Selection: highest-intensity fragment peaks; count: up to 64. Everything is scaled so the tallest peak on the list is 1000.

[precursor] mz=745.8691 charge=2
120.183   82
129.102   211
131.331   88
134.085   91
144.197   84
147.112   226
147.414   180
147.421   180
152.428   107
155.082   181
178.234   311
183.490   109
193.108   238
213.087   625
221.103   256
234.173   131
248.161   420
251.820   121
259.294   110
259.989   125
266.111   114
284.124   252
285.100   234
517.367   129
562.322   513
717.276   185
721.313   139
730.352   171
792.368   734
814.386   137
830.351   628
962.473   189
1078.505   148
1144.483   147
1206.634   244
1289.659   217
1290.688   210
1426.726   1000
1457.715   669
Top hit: HM(+15.99)VDW(+31.99)IVTNVTK (fairly confident)
Modifications: oxidation on M2 and dioxidation on W5 | Monoisotopic mass: 1489.7235 Da | Precursor mass error: +0.1 ppm | Cleavages seen: 6 of 11 | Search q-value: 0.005 | From protein: ATP synthase subunit b (LOC113502221, A0A7E5WGH6) | Precursor neutral mass: 1489.724 Da
Peak assignments: y1 at 147.112, y2 at 248.161, y5 at 562.322, y10 at 1206.634, b2 at 285.100, b5 at 717.276, b6 at 830.351, y1-H2O at 129.102, b2-CH4SO at 221.103

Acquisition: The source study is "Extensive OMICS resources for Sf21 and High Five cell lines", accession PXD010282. Species in the dataset: Spodoptera frugiperda and Trichoplusia ni. Recorded for this sample: strain: High Five; material: cells; extract: tryptic peptides, high pH reversed-phase prefractionated; method: MaxQuant Andromeda peak list, HCD FTMS. The digestion used trypsin. Where isotope peaks gave a fragment's charge, it was converted to its singly charged m/z.